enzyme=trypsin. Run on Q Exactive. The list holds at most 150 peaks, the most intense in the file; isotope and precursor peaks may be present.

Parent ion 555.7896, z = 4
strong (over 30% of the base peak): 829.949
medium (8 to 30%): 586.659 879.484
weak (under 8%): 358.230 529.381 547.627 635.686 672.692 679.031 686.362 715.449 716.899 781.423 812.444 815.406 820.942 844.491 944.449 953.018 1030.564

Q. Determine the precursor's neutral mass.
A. Using (m/z − 1.00728) × 4, the mass is 2219.129 Da.

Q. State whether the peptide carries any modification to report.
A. No, there is none to report.

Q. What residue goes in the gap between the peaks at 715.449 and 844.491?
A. With a residue mass of 129.043, glutamate (E) matches the gap of 129.042.

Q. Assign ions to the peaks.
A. 358.230 [y6^2]; 529.381 [y4]; 586.659 [y15^3]; 635.686 [y16^3]; 686.362 [int PERFVG]; 715.449 [y6]; 716.899 [y12^2]; 781.423 [y13^2]; 820.942 [y14-18^2]; 829.949 [y14^2]; 844.491 [y7]; 879.484 [y15^2]; 944.449 [b8]; 953.018 [y16^2]; 1030.564 [y9]

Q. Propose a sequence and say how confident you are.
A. ADEFVPERFVGEEGEKLLR
Confidence in the match: 99%
Runners-up: none

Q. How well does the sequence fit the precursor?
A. Using the theoretical m/z of 555.7878, one obtains an error of +3.2 ppm.

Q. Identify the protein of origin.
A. Allene oxide synthase, chloroplastic (CYP74A, Q96242), residues 433 to 451; the same sequence is also encoded elsewhere (other genes: 2).

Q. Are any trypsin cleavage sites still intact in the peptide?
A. After R8 and K16; 2 in total.

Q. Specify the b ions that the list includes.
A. b8.